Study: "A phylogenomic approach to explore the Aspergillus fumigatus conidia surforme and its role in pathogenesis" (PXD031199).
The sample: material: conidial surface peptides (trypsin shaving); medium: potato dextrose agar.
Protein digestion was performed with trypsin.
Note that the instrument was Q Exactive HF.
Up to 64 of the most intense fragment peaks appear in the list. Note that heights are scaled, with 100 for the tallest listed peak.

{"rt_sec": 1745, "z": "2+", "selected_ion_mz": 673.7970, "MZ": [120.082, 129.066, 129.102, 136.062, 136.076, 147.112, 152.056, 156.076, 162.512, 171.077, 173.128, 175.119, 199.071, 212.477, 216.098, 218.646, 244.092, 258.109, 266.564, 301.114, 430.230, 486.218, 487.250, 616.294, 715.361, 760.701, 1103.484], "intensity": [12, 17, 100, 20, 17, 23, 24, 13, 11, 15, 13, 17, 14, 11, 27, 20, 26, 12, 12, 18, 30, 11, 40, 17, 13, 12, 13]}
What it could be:
  NEGAEMVEGPGEK (0.99)
Modifications: none | Elemental formula: C54H87N15O23S | Monoisotopic mass: 1345.5820 Da | Error: -1.9 ppm | Matched intensity: 55% | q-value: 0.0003
Peak labels: {"129.102": "y1-H2O", "487.250": "y5", "430.230": "y4", "216.098": "a2", "244.092": "b2", "147.112": "y1", "301.114": "b3", "616.294": "y6", "715.361": "y7", "258.109": "EGA internal"}